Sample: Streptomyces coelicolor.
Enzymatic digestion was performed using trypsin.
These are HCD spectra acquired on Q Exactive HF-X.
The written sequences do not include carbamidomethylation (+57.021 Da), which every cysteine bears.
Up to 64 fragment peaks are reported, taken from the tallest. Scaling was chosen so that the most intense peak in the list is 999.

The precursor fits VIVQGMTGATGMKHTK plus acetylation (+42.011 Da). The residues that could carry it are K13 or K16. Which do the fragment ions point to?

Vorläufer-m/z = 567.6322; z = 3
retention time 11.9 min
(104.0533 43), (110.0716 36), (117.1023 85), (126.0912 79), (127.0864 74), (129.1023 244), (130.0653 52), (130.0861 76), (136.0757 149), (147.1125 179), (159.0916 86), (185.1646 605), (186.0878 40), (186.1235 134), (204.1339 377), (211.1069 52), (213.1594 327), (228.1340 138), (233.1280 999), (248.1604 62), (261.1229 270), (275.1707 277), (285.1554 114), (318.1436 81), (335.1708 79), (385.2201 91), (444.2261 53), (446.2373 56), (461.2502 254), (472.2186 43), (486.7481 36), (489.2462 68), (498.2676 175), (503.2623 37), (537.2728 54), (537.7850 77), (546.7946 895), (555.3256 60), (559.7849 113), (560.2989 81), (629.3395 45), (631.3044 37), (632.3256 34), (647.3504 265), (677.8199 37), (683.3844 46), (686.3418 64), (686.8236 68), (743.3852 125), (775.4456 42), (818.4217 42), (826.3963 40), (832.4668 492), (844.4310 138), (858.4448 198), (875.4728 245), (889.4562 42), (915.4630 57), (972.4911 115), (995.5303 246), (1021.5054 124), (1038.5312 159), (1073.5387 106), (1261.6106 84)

Modification at K13 explains y1+ at 147.1125, y2+ at 248.1604 and y3+ at 385.2201; modification at K16 does not. Site: K13. Peptide: VIVQGMTGATGMK(ac)HTK.

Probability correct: 0.99
Fragment assignments: 104.0533 (imm. M), 110.0716 (imm. H), 126.0912 (imm. K(ac)-NH3), 129.1023 (y1-H2O+), 130.0861 (y1-NH3+), 147.1125 (y1+), 185.1646 (a2+), 213.1594 (b2+), 248.1604 (y2+), 285.1554 (internal-VQG), 335.1708 (y5-NH3++), 385.2201 (y3+), 486.7481 (y9++), 537.2728 (y10++), 555.3256 (y4+), 631.3044 (y12++), 686.8236 (y13-NH3++), 743.3852 (y6+), 844.4310 (y7+), 915.4630 (y8+), 972.4911 (y9+), 1073.5387 (y10+), 1261.6106 (y12+)